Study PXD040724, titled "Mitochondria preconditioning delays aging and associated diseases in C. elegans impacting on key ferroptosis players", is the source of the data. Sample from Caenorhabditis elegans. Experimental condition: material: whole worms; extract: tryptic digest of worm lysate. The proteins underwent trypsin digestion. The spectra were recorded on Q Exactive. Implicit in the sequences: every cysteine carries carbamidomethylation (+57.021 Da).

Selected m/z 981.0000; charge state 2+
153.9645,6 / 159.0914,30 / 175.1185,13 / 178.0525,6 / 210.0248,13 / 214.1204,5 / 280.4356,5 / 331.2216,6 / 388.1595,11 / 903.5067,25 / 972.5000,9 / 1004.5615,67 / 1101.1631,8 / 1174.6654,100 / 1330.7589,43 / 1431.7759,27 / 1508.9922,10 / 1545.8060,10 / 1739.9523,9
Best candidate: GGDWNTGVGITQTCLLLR
Certainty: 90%
Other possibilities: -
Error: +0.9 ppm
Explained intensity: 79%
Cleavages seen: 6 of 17
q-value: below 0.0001
From protein: DUF2013 domain-containing protein (CELE_F41G3.6, Q20287)
Position in protein: 119-136
Organism: Caenorhabditis elegans
What each peak is: [(159.0914, "Imm-W"), (175.1185, "y1"), (214.1204, "GVG internal"), (903.5067, "y7"), (972.5000, "precursor-NH3^2"), (1004.5615, "y8"), (1174.6654, "y10"), (1330.7589, "y12"), (1431.7759, "y13")]